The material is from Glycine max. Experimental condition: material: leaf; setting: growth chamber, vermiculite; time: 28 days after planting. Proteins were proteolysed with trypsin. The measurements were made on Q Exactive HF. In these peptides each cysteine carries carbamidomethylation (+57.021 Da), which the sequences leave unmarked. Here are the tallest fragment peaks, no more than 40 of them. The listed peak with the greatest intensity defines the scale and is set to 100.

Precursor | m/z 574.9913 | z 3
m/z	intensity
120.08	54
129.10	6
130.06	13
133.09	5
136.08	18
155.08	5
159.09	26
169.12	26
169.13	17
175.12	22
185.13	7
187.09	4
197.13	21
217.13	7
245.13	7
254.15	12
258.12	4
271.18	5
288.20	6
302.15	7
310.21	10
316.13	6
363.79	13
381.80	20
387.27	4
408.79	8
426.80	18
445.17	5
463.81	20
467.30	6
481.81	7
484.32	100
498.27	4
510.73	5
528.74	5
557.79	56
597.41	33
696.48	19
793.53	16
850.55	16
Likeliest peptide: IAWEEPFGPVLPVIR (secure, 99%)
PTMs: none
Molecular formula: C84H127N19O20
Calculated monoisotopic mass: 1721.9505 Da
Bond coverage: 9 of 14
Observed mass: 1721.952 Da
Order not fixed by the main ion series: I1-A2, W3-F7
Identified fragments:
Imm-F: 120.08
internal GP: 155.08
Imm-W: 159.09
internal PV-CO: 169.13
y1: 175.12
b2: 185.13
internal PV: 197.13
internal PF-CO: 217.13
internal PF: 245.13
internal GPV: 254.15
internal AW: 258.12
y2-NH3: 271.18
y2: 288.20
internal PFG: 302.15
internal WE: 316.13
y3: 387.27
internal WEE: 445.17
y4-NH3: 467.30
y4: 484.32
internal PFGPV: 498.27
y5: 597.41
y6: 696.48
y7: 793.53
y8: 850.55